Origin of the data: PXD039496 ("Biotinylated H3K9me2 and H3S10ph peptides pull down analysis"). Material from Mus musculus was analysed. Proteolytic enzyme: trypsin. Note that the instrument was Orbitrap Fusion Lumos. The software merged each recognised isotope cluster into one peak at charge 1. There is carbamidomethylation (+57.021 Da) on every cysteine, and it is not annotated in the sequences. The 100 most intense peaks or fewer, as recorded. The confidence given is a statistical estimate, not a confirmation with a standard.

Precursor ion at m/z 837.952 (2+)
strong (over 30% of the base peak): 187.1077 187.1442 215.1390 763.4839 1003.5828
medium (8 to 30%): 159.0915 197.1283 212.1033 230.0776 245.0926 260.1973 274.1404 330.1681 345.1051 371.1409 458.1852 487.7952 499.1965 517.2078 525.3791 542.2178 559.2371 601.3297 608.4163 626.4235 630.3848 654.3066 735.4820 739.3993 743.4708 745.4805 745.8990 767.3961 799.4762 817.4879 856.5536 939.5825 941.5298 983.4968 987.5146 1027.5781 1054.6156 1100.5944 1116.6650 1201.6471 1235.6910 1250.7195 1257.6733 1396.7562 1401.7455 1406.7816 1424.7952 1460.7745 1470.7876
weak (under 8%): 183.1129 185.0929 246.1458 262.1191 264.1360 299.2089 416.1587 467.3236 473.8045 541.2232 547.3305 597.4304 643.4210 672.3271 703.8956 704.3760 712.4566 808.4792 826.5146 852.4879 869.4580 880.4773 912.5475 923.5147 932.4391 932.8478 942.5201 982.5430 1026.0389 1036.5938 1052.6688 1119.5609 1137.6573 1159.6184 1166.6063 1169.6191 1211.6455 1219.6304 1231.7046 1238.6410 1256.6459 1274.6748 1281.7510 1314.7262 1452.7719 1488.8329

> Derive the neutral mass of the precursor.
(m/z − 1.00728) × 2 = 1673.889 Da.

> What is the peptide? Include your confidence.
TLDNDIM(+15.99)LIKLSSPV
Assignment confidence: very strong

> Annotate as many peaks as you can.
187.1442 a2, 215.1390 b2, 1003.5828 y9, 630.3848 y6, 559.2371 b5, 856.5536 y8, 743.4708 y7, 345.1051 int. DND, 1460.7745 b13, 1116.6650 y10, 330.1681 b3, 654.3066 b6-H2O, 542.2178 b5-NH3, 197.1283 b2-H2O, 672.3271 b6, 1052.6688 y10-CH4SO, 1231.7046 y11, 541.2232 b5-H2O, 1281.7510 y12-CH4SO, 932.4391 b8

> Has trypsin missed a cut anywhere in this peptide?
After K10; 1 in total.

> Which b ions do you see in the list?
b2, b3, b5, b6, b8 and b13.

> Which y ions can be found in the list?
y6, y7, y8, y9, y10 and y11.